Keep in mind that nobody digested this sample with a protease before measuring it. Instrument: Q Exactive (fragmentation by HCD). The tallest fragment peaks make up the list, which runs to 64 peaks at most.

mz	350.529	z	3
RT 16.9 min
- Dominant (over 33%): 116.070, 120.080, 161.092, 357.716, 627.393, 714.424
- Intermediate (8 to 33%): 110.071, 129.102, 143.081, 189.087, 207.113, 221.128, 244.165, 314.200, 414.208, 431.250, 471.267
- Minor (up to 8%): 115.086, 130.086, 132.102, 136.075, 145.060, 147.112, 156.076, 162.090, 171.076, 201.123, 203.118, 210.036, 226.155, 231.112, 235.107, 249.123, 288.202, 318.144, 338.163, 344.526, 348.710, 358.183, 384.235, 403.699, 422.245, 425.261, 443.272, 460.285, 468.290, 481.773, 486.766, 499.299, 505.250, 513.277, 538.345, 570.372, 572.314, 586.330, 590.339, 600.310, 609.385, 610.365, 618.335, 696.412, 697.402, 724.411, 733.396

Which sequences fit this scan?
STFSGGRIPK
Confidence in the match: high
Alternatives: -

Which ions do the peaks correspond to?
- 147.112: y1
- 244.165: y2
- 570.372: y5
- 627.393: y6
- 314.200: y6++
- 714.424: y7
- 357.716: y7++
- 431.250: y8++
- 481.773: y9++
- 189.087: b2
- 129.102: y1-H2O
- 130.086: y1-NH3
- 226.155: y2-H2O
- 610.365: y6-NH3
- 696.412: y7-H2O
- 697.402: y7-NH3
- 348.710: y7-H2O++
- 422.245: y8-H2O++
- 171.076: b2-H2O
- 318.144: b3-H2O
- 338.163: b7-H2O++
- 161.092: a2
- 344.526: p-H2O+++
- 145.060: int. SG
- 207.113: int. FS-CO
- 221.128: int. TF-CO
- 231.112: int. TF-H2O
- 235.107: int. FS
- 249.123: int. TF
- 358.183: int. SGGR
- 384.235: int. GGRI
- 120.080: Imm-F